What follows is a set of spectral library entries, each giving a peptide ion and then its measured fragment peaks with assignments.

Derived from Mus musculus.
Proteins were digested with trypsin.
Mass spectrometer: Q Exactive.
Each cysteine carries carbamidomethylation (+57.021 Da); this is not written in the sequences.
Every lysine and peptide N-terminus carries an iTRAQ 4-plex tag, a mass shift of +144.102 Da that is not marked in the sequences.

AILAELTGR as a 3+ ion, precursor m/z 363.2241
101.023	32	?
102.054	25	E immonium
110.071	41	?
112.087	11	R-NH3 immonium
117.494	6	?
120.081	92	?
129.054	21	?
129.140	6	?
130.065	8	?
136.076	38	?
138.056	7	?
141.465	6	?
142.122	8	?
143.915	6	?
144.640	6	?
145.096	11	?
145.108	56	tag ion
150.331	9	?
151.086	14	?
154.047	28	?
155.225	8	?
158.092	61	y1-NH3
166.086	13	?
170.935	7	?
172.108	12	?
175.111	9	?
175.119	100	y1
179.081	10	?
184.073	12	?
186.979	9	?
188.150	36	a1
197.128	15	?
215.113	25	y2-NH3
216.145	89	b1
232.139	28	y2
233.208	8	?
235.063	12	?
242.411	9	?
243.624	9	?
243.992	8	?
251.046	11	?
261.042	17	?
278.746	8	?
279.053	29	?
284.849	8	?
289.160	16	?
291.216	49	?
301.234	26	a2
302.200	12	?
315.178	9	y3-H2O
316.162	12	y3-NH3
322.186	9	?
329.230	99	b2
333.188	88	y3
345.217	15	?
356.436	9	?
414.319	13	a3
442.315	40	b3
446.270	28	y4
513.349	13	b4
536.317	12	?
557.304	11	y5-H2O
646.345	13	y6
753.873	10	?
Assignment confidence: 0.99

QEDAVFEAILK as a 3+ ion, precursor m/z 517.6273
102.055	9	E immonium
110.071	4	?
120.081	69	F immonium
136.076	7	?
145.108	11	tag ion
157.133	7	?
158.092	2	?
159.091	6	?
171.121	5	?
175.119	7	?
199.180	3	?
201.087	3	internal EA
201.123	3	?
228.182	5	?
234.153	4	?
246.193	3	?
249.123	6	internal FE-CO
259.152	6	?
273.168	8	b1
274.188	5	y1-NH3
277.118	24	internal FE
289.210	2	?
290.211	4	?
291.215	100	y1
301.199	3	?
348.155	4	internal FEA
348.235	5	?
390.192	6	?
402.211	5	b2
402.294	6	?
404.210	3	?
404.299	92	y2
407.219	7	?
414.282	2	?
421.747	3	?
430.242	3	?
447.304	2	?
454.278	3	?
460.252	4	?
490.255	6	?
500.210	2	b3-NH3
529.347	2	?
535.263	2	?
558.340	3	?
560.280	2	a4
575.361	2	?
577.310	2	?
586.269	4	?
588.275	74	b4
588.420	24	y4
616.307	5	?
659.347	9	a5
669.331	2	b5-H2O
685.340	4	?
686.340	5	?
687.343	87	b5
699.453	3	y5-H2O
717.462	8	y5
806.417	5	a6
834.411	23	b6
846.410	3	?
864.528	2	y6
963.455	18	b7
1034.495	7	b8
Assignment confidence: 0.99

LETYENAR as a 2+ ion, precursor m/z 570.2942
102.055	16	E immonium
104.053	12	?
110.071	20	?
120.081	15	?
132.070	14	?
136.076	37	Y immonium
145.108	59	tag ion
158.092	26	y1-NH3
163.118	13	?
175.119	100	y1
185.056	12	?
197.128	29	?
203.107	44	?
216.145	13	?
218.161	27	?
225.123	24	?
245.077	78	?
246.157	53	y2
259.140	14	?
288.195	15	?
291.215	56	?
312.168	26	?
316.114	22	?
316.191	15	?
340.150	38	?
358.184	38	?
360.199	17	y3
362.252	15	?
368.169	19	?
373.219	13	?
386.180	18	?
404.226	20	?
405.229	33	?
416.227	12	?
422.238	15	?
423.240	26	?
437.191	12	?
451.182	11	?
455.201	30	?
469.193	20	?
473.212	25	?
483.230	17	?
500.257	95	?
521.250	18	?
525.316	13	?
534.287	17	?
552.298	38	?
561.761	20	?
592.284	15	?
599.327	51	?
602.268	15	?
637.379	17	?
668.320	27	?
670.363	28	?
725.396	19	?
734.324	49	?
751.412	16	?
752.414	39	?
753.352	23	y6
755.350	47	?
882.395	39	y7
994.527	12	?
995.470	65	?
996.423	27	?
Assignment confidence: 0.99

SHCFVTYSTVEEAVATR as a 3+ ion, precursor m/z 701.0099
110.071	21	H immonium
120.081	24	F immonium
136.076	54	Y immonium
145.108	42	tag ion
158.093	10	y1-NH3
175.119	39	y1
201.123	10	?
237.123	9	?
251.122	9	?
259.092	16	?
264.182	9	?
265.118	20	b3(2+)
291.215	100	?
292.178	13	?
308.173	8	?
324.656	32	?
334.140	10	?
338.653	21	b4(2+)
347.203	13	y3
369.200	12	b2
372.236	8	?
374.157	22	?
374.189	20	?
388.187	13	b5(2+)
407.205	59	?
429.706	48	b6-H2O(2+)
431.201	31	?
438.224	11	?
438.283	67	?
438.711	12	b6(2+)
446.272	12	y4
478.242	60	?
485.320	12	?
514.312	9	?
516.182	8	?
517.309	30	y5
529.231	26	b3
544.284	8	?
549.314	11	?
554.755	10	b8-H2O(2+)
567.326	19	?
585.289	9	?
591.326	21	?
596.274	8	?
622.381	9	?
646.353	31	y6
648.304	9	a4
676.300	31	b4
677.384	10	?
678.358	27	?
695.384	31	?
706.354	37	?
775.392	66	y7
810.412	40	?
834.416	9	?
858.404	29	b6-H2O
874.464	26	y8
923.497	19	?
963.464	9	?
975.508	15	y9
994.535	21	?
1062.544	23	y10
1109.559	24	?
1256.626	44	?
Assignment confidence: 0.99